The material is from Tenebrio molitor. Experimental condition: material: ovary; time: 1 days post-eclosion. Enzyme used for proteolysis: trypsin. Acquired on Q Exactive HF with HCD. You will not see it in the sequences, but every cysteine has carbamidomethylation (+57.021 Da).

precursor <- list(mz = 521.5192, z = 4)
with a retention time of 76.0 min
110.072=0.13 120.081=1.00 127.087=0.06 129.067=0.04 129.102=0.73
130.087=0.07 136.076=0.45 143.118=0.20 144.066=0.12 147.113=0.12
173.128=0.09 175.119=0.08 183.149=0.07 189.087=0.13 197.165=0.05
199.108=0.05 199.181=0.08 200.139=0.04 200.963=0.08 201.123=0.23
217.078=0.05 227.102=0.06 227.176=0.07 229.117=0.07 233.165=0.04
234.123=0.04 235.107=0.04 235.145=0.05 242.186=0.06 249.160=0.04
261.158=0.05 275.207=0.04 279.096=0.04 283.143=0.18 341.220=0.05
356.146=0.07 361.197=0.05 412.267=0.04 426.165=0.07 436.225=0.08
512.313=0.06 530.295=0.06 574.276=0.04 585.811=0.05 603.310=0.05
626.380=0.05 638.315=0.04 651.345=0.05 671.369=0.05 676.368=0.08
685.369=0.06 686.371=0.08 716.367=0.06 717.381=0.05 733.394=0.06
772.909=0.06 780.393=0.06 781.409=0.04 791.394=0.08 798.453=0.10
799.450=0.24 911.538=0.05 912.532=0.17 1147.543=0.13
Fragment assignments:
147.113,y(1) +K
275.207,y(2) +K
1147.543,y(10)
574.276,y(10)++
638.315,y(11)++ +K
716.367,y(13)++ +GV
772.909,y(14)++ +L
426.165,b(3) +FYD
129.102,y(1)-H2O
130.087,y(1)-NH3
283.143,a(2)
120.081,F immonium
136.076,Y immonium
Rank 1: FYDILGVKPGCSQDDLKK (probable)
Modifications: only the fixed ones; Precursor mass error: +1.0 ppm; Matched intensity: 44%; Protein's organism: Tenebrio molitor; Neutral mass: 2082.048 Da; Stretches of unproven order: F1-D3, G6-V7, P9-L16